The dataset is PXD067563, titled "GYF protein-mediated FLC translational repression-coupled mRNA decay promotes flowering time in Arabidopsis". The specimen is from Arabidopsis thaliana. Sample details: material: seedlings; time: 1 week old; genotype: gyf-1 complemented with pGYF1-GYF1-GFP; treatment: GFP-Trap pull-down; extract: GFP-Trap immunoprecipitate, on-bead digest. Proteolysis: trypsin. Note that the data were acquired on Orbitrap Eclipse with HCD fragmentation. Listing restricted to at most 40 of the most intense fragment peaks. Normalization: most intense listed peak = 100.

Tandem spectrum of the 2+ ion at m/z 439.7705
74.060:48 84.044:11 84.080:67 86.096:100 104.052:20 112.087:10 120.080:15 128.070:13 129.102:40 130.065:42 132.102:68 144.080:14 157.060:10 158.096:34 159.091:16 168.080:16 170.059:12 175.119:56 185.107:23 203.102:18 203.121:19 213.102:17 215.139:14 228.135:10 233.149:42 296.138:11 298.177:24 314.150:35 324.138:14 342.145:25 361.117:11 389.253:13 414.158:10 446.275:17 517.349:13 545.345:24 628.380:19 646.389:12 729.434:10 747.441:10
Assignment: KLFGVTTL
Confidence: very high, 99%
Alternatives: n/a
Theoretical neutral mass: 877.5273 Da | Mass error: -1.0 ppm | Matched intensity: 48% | Bonds covered: 5 of 7 | Cleavage: one end was not made by the enzyme
Marked peaks: y1 +L at 132.102, y2 +T at 233.149, b3 +KLF at 389.253, b4 +G at 446.275, b5 +V at 545.345, b6 +T at 646.389, b7 +T at 747.441, y2-18 at 215.139, b6-18 at 628.380, b7-18 at 729.434, a5 at 517.349, imm(T) at 74.060, imm(K-17) at 84.080, imm(L/I) at 86.096, imm(F) at 120.080